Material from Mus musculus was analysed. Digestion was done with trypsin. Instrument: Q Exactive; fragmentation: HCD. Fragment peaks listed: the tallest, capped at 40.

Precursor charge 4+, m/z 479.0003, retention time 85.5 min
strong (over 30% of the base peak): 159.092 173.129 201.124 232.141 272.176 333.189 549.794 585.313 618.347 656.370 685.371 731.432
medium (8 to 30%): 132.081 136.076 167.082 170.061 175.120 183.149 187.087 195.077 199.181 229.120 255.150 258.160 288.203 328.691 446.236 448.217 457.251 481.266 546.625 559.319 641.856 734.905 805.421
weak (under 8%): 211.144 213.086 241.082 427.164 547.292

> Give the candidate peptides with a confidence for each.
EEWVSLAHRPFLDASR
ID confidence: near certain, 99%
Alternative assignments: nothing close

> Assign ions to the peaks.
175.120 = y1, 333.189 = y3, 448.217 = y4, 805.421 = y7, 481.266 = y8²⁺, 549.794 = y9²⁺, 585.313 = y10²⁺, 641.856 = y11²⁺, 685.371 = y12²⁺, 457.251 = y12³⁺, 734.905 = y13²⁺, 241.082 = b2-H2O, 427.164 = b3-H2O, 173.129 = internal SL-CO, 201.124 = internal SL, 229.120 = internal LD, 159.092 = imm W